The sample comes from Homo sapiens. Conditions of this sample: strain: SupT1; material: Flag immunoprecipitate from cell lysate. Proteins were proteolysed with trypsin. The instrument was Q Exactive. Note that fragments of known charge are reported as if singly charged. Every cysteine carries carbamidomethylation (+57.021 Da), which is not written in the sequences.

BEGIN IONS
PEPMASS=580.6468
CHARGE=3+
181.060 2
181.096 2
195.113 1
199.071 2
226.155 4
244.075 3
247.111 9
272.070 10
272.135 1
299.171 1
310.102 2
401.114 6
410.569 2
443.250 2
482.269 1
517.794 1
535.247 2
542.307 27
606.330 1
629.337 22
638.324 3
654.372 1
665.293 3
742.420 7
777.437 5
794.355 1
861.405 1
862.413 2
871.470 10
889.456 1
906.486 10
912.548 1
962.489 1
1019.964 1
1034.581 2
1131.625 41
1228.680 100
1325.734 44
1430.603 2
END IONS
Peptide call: VM[Oxidation]PAPPPKENAW[Trp->Kynurenin]VKR, probability 80%; something unlisted, probability 20%
Explained peaks: 1228.68 is y10; 1325.73 is y11; 1131.63 is y9; 906.49 is y7; 247.11 is b2; 777.44 is y6; 226.16 is int. PK; 1034.58 is y8; 195.11 is int. PP; 889.46 is y7-NH3; 654.37 is y11-H2O++; 517.79 is y8++; 606.33 is y10-NH3++